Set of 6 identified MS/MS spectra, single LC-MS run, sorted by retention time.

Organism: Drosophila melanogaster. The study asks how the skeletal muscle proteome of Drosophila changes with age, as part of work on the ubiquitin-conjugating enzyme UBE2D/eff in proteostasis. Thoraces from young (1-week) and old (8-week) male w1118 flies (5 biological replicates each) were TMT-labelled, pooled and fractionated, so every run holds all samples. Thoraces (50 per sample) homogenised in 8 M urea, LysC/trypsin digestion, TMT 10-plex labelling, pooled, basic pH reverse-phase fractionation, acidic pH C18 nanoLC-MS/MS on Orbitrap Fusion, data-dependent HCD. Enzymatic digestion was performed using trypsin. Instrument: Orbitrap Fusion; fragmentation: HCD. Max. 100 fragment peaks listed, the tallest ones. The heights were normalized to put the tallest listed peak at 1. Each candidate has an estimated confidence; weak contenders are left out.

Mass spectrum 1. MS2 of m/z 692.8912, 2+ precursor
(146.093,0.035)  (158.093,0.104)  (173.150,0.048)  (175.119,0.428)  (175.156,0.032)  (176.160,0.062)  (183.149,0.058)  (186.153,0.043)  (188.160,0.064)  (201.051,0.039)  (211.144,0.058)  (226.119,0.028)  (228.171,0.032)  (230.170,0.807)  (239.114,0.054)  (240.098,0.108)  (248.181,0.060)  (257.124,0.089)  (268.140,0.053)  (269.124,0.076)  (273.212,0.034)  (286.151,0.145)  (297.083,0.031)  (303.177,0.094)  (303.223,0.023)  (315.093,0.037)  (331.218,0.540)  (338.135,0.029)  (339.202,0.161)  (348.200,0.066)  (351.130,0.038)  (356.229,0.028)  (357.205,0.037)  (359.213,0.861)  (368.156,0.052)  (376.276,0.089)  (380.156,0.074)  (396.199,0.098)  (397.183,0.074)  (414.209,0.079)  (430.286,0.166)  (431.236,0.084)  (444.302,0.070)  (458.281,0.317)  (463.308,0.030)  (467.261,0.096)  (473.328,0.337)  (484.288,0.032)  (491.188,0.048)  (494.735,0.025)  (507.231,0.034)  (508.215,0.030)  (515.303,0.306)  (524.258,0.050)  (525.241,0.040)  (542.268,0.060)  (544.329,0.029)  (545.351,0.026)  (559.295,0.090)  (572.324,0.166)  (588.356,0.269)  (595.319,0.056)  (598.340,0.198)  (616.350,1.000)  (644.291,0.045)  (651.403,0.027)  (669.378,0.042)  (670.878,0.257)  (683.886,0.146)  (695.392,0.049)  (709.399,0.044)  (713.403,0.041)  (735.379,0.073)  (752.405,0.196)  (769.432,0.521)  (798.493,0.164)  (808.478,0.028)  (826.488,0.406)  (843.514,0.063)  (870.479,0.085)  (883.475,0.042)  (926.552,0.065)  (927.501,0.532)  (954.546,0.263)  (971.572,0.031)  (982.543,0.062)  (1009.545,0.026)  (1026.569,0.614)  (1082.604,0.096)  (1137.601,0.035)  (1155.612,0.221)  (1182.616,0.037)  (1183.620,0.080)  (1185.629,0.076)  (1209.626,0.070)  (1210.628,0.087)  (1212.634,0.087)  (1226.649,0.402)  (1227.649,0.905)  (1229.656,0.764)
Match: (tmt)-EVGTPLQQQR
Certainty: very strong
Modifications: a TMT 6/10/11-plex tag on the N-terminus
Theoretical neutral mass: 1383.7673 Da
Intensity explained: 62%
Bond coverage: 9 of 9
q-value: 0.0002
Fragment matches: b4 616.350, b1 359.213, intact tag 230.170, y9 1026.569, a1 331.218, y8 927.501, y6 769.432, y1 175.119, b6 826.488, b2 458.281, b3 515.303, a4 588.356, b7 954.546, b4-H2O 598.340, y6-NH3 752.405, a2 430.286, a6 798.493, internal-PLQ 339.202, parent-H2O(2+) 683.886, y2-NH3 286.151, y1-NH3 158.093, internal-PLQQ 467.261, b8 1082.604, y2 303.177, y4 559.295, internal-QQ 257.124, y7 870.479, y3 431.236, y3-NH3 414.209, a7 926.552, y4-NH3 542.268, internal-PL-CO 183.149, internal-PL 211.144, internal-PLQQQ 595.319, b5-H2O 695.392, b5 713.403, b6-H2O 808.478, y9-NH3 1009.545

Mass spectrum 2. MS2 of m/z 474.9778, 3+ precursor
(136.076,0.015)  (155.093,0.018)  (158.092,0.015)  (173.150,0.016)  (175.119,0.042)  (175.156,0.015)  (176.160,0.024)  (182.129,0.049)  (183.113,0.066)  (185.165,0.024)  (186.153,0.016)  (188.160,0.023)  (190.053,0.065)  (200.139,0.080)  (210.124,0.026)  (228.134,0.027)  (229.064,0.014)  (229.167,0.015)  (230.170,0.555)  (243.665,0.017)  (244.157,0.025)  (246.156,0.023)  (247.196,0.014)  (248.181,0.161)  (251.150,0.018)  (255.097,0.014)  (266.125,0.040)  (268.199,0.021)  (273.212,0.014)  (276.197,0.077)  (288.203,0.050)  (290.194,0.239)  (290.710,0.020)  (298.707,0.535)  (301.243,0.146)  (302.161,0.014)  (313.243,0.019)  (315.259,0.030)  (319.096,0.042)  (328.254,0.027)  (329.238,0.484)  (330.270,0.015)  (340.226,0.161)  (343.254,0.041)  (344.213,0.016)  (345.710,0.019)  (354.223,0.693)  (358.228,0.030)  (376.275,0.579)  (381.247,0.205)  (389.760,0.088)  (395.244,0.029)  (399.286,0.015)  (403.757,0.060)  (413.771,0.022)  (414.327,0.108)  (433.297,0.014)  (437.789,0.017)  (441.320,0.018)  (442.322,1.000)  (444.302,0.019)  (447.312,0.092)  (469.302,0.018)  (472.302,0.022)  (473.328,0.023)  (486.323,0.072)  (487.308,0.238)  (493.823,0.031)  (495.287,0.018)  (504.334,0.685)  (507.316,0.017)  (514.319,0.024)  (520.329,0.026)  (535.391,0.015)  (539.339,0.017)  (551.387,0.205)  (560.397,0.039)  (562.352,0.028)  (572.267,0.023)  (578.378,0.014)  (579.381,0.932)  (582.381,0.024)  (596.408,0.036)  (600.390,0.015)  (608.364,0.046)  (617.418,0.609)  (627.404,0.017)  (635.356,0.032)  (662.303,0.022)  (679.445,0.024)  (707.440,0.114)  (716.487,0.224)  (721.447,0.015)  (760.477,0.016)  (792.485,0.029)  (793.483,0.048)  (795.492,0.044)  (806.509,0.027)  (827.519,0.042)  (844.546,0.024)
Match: (tmt)-VIHQVIQK(tmt)
Certainty: very strong
Modifications: a TMT 6/10/11-plex tag on the N-terminus and a TMT 6/10/11-plex tag on K8
Theoretical neutral mass: 1421.9124 Da
Intensity explained: 72%
Bond coverage: 7 of 7
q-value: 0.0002
Fragment matches: b2 442.322, b3 579.381, b4(2+) 354.223, y2 504.334, y3 617.418, y1 376.275, intact tag 230.170, b1 329.238, b3(2+) 290.194, y2-NH3 487.308, y4 716.487, a3 551.387, a1 301.243, b4 707.440, a2 414.327, internal-QV-CO 200.139, y2-H2O 486.323, b5(2+) 403.757, y5-NH3 827.519, internal-HQ 266.125, b5-NH3(2+) 395.244, internal-QV 228.134, b5 806.509, y2-NH3(2+) 244.157, y5 844.546, a4 679.445, b4-NH3(2+) 345.710, parent-NH3(3+) 469.302, internal-IH 251.150, y7-NH3(2+) 539.339, y3-NH3 600.390

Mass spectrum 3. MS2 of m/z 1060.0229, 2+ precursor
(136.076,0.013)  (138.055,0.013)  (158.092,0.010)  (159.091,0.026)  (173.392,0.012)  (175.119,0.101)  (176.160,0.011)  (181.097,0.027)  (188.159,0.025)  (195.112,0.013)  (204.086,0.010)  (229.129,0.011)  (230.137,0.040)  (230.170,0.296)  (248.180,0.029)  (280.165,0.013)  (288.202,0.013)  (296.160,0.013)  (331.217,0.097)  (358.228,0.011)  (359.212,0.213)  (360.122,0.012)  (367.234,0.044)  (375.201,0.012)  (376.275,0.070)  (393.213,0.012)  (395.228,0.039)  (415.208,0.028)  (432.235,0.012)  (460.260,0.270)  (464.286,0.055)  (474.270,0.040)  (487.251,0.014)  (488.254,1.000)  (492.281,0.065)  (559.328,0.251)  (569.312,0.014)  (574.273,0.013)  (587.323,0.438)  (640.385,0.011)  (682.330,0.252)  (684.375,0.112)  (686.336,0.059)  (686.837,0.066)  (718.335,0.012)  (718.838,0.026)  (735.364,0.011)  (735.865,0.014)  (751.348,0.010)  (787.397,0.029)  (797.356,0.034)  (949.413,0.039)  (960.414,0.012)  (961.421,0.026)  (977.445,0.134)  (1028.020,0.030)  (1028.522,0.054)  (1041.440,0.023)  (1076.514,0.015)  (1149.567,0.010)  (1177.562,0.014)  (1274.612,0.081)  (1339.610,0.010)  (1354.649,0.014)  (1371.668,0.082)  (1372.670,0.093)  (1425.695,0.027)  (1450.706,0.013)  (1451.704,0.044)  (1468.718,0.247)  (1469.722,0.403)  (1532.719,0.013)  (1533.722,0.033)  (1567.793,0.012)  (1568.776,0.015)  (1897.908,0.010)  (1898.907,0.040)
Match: (tmt)-EEVPPPTVPM(ox)DYSWAR
Certainty: very strong
Modifications: a TMT 6/10/11-plex tag on the N-terminus and oxidation on M10
Theoretical neutral mass: 2118.0295 Da
Intensity explained: 85%
Bond coverage: 9 of 15
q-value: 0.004
Fragment matches: b2 488.254, b3 587.323, y13-CH4SO 13C 1469.722, intact tag 230.170, a2 460.260, y5 682.330, a3 559.328, y13-CH4SO 1468.718, b1 359.212, y8-CH4SO 977.445, b4 684.375, y1 175.119, a1 331.217, y12-CH4SO 13C 1372.670, y12-CH4SO 1371.668, y11-CH4SO 1274.612, y12-CH4SO(2+) 13C 686.837, internal-PPPTV 492.281, y12-CH4SO(2+) 686.336, parent-CH4SO(2+) 13C 1028.522, internal-PPTV 395.228, y6 797.356, parent-CH4SO(2+) 1028.020, y3-NH3 415.208, immonium W 159.091, y8 1041.440, y9-CH4SO 1076.514, y10-CH4SO 1177.562, b3-H2O 569.312, y13 1532.719, internal-PPT 296.160, immonium Y 136.076, internal-PP 195.112, y3 432.235, y14-CH4SO 1567.793, internal-PPPT 393.213, internal-PM(ox)D 360.122, y12(2+) 718.335, y2-NH3 229.129, y1-NH3 158.092

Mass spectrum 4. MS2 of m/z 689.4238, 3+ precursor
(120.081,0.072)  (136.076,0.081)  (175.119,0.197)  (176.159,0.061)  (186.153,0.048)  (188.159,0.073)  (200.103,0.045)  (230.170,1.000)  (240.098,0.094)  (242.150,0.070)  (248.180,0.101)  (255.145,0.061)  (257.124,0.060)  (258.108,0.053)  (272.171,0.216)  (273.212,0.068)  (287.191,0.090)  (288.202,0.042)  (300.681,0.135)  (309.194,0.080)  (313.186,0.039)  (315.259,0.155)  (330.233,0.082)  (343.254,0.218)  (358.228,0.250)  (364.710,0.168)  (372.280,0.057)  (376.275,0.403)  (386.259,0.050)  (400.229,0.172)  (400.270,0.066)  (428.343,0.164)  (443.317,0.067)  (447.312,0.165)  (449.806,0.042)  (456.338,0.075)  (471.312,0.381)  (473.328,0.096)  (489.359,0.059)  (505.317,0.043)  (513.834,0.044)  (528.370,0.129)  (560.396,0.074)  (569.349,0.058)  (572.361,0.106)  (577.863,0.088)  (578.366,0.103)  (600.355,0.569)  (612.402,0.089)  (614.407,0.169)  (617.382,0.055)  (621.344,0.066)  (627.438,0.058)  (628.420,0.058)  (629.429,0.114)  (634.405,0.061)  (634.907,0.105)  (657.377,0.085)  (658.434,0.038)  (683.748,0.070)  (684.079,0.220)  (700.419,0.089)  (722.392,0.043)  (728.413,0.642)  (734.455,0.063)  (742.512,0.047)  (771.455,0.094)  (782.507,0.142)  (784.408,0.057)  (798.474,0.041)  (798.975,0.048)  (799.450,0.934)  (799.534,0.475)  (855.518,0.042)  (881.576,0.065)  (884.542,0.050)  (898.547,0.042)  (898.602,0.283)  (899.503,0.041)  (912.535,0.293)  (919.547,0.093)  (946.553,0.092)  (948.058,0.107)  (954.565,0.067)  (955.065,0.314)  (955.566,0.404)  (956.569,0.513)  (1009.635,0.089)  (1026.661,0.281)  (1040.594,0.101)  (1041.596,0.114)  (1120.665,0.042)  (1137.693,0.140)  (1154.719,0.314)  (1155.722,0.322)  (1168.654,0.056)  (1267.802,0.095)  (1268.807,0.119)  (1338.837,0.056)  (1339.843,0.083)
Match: (tmt)-GALEQAIQQVGIK(tmt)PR
Certainty: very strong
Modifications: a TMT 6/10/11-plex tag on the N-terminus and a TMT 6/10/11-plex tag on K13
Theoretical neutral mass: 2065.2414 Da
Intensity explained: 64%
Bond coverage: 14 of 14
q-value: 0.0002
Fragment matches: intact tag 230.170, b6 799.450, b5 728.413, b4 600.355, y5 799.534, b3 471.312, y8 13C 1155.722, y8 1154.719, b7 912.535, y6 898.602, y7 1026.661, b2 358.228, y2 272.171, y1 175.119, y5-NH3 782.507, y8-NH3 1137.693, internal-GIK(tmt) 528.370, y9 13C 1268.807, y3 629.429, b8 13C 1041.596, a4 572.361, y8(2+) 13C 578.366, b8 1040.594, y9 1267.802, internal-EQ-H2O 240.098, a6 771.455, b1 287.191, y3-NH3 612.402, a5 700.419, y7-NH3 1009.635, y8(2+) 577.863, y10 13C 1339.843, a2 330.233, parent-NH3(3+) 683.748, internal-IQ 242.150, a3 443.317, y5(2+) 400.270, y6-NH3 881.576, y9(2+) 634.405, y2-NH3 255.145, internal-QQ 257.124, y8-NH3(2+) 569.349, internal-VGIK(tmt) 627.438, y10 1338.837, b9 1168.654, internal-EQ 258.108, a7 884.542, y12(2+) 13C 798.975, y4 742.512, internal-QA 200.103, y7(2+) 513.834, y7-NH3(2+) 505.317, y6(2+) 449.806, y12(2+) 798.474, internal-QAI 313.186

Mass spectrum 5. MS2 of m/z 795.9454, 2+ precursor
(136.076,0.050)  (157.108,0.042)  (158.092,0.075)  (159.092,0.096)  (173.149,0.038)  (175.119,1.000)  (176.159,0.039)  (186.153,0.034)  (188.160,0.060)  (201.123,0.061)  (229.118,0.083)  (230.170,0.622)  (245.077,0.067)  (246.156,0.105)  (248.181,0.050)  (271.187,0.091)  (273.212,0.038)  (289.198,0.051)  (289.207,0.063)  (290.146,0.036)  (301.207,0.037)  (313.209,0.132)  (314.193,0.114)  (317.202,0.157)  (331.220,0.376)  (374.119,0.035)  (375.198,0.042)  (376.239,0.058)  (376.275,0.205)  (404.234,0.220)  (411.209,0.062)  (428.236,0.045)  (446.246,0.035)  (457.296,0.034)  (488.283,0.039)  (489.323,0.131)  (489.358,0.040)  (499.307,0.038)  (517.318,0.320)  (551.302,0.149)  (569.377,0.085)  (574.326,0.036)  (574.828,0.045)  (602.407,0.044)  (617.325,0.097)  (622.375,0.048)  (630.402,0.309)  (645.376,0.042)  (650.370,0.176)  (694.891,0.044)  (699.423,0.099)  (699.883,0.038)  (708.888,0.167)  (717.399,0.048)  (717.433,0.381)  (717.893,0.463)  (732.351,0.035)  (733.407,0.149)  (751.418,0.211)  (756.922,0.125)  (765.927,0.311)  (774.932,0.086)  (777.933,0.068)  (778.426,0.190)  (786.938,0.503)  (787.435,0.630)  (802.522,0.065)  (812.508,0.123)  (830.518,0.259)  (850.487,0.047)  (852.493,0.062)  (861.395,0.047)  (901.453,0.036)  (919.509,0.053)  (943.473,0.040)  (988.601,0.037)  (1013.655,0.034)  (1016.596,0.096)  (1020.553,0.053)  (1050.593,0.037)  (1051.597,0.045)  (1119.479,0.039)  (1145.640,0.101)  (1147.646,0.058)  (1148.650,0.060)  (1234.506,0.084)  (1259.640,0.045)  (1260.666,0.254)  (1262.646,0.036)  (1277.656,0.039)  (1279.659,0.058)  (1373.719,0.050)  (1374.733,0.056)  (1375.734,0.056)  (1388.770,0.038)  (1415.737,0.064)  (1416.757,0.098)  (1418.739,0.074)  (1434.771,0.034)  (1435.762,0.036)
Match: (tmt)-SSLLSLWEDRR
Certainty: very strong
Modifications: a TMT 6/10/11-plex tag on the N-terminus
Theoretical neutral mass: 1589.8728 Da
Intensity explained: 59%
Bond coverage: 10 of 10
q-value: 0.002
Fragment matches: y1 175.119, parent-NH3(2+) 787.435, intact tag 230.170, parent-H2O(2+) 786.938, b5 717.433, y2 331.220, b3 517.318, b4 630.402, b6 830.518, b9 1260.666, b2 404.234, b10(2+) 708.888, b1 317.202, y2-H2O 313.209, a3 489.323, b6-H2O 812.508, y2-NH3 314.193, b8 1145.640, b5-H2O 699.423, b10 1416.757, b7 1016.596, immonium W 159.092, y1-NH3 158.092, internal-ED 245.077, a6 802.522, a1 289.207, internal-SL 201.123, a2 376.239, y3-H2O 428.236, a4 602.407, y1-H2O 157.108, y7-H2O 943.473, b10-H2O(2+) 699.883, a10 1388.770, b3-H2O 499.307, a7 988.601, y3 446.246

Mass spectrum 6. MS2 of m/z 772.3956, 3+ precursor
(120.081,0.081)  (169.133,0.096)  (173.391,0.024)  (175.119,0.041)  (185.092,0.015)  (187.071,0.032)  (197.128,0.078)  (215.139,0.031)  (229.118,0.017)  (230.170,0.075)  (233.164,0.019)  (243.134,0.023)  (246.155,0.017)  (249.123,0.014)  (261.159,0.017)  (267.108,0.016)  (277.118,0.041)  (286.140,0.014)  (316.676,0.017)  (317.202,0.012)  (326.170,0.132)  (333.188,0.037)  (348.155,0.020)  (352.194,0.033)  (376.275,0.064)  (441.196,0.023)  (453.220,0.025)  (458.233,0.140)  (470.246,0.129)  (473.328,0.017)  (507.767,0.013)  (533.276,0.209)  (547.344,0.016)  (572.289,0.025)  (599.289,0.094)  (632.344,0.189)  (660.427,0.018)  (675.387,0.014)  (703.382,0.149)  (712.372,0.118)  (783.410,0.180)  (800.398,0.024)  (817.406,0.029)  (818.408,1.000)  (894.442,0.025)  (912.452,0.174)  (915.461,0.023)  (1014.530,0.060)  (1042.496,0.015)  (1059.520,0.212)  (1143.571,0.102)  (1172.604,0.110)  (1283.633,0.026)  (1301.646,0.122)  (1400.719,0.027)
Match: (tmt)-STDVADPVELFEAIEHSAR
Certainty: very strong
Modifications: a TMT 6/10/11-plex tag on the N-terminus
Theoretical neutral mass: 2314.1644 Da
Intensity explained: 90%
Bond coverage: 17 of 18
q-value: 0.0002
Fragment matches: b6 818.408, y9 1059.520, b3 533.276, b4 632.344, y7 783.410, y8 912.452, b5 703.382, internal-PVE 326.170, y4 470.246, y11 1301.646, y6 712.372, y10 1172.604, b9 1143.571, internal-PV-CO 169.133, y5 599.289, immonium F 120.081, internal-PV 197.128, intact tag 230.170, b8 1014.530, internal-FE 277.118, y1 175.119, y3 333.188, internal-AD 187.071, internal-EL-CO 215.139, y12 1400.719, y11-H2O 1283.633, y4-NH3 453.220, y8-H2O 894.442, b6-H2O 800.398, b7 915.461, internal-EL 243.134, internal-DPVE 441.196, internal-FEA 348.155, internal-LF-CO 233.164, y2 246.155, internal-VE 229.118, internal-LF 261.159, internal-EH 267.108, y9-NH3 1042.496, a5 675.387, internal-DVA 286.140, internal-FE-CO 249.123, b1 317.202